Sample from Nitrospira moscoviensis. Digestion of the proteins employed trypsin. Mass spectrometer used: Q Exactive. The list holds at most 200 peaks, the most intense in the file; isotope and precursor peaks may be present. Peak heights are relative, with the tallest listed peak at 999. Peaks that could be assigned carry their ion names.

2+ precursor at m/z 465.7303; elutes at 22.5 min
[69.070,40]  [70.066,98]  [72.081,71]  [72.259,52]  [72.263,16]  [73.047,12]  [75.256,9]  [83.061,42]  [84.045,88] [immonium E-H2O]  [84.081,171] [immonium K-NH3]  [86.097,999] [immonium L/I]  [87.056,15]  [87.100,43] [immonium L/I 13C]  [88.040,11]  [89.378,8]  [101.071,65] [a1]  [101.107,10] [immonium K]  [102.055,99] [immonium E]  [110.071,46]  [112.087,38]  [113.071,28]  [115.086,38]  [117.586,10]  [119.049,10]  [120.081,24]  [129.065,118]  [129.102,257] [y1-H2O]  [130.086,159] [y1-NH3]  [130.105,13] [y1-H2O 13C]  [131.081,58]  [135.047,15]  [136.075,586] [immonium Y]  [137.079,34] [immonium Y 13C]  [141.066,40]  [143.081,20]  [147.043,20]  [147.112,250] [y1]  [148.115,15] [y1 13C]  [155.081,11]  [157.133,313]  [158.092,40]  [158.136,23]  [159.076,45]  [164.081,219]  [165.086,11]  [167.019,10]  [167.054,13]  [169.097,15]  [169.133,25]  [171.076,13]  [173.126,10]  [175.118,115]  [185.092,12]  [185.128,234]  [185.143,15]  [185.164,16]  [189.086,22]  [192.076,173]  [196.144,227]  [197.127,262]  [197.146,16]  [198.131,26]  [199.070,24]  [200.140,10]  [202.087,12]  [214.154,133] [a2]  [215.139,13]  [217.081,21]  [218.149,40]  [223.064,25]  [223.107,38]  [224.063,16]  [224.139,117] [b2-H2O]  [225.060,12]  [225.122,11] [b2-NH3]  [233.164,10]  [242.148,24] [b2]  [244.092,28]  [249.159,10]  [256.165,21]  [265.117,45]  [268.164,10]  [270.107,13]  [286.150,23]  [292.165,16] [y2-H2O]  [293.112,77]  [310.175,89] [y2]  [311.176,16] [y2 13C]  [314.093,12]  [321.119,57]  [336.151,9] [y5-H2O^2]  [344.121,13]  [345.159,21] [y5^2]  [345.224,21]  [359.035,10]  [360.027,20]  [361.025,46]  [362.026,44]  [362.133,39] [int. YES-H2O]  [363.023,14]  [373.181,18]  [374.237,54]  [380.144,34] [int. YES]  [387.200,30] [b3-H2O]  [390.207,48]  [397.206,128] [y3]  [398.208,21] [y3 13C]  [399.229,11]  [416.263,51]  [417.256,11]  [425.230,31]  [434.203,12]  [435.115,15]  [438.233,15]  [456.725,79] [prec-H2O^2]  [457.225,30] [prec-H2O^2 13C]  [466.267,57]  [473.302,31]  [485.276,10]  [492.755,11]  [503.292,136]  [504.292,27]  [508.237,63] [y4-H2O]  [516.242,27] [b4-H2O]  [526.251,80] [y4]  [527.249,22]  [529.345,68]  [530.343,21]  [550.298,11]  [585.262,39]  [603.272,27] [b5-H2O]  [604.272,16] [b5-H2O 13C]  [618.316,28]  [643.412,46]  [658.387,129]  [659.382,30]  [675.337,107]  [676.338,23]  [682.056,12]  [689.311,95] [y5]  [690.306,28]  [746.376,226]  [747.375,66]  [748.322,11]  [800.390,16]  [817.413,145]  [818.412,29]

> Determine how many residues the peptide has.
Peptide length = 7 residues.

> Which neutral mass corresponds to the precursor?
That works out to 929.446 Da: (m/z − 1.00728) × 2.

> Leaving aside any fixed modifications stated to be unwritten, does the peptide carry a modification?
No, there is none to report.

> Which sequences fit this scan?
#1 QIYESYK, 99%
Likely also present: IAAGDLSQR (2+), giving y1 175.118, b2 185.128, b3 256.165, y3 390.207, y4 503.292, y5 618.316, y6 675.337, y7 746.376, y8 817.413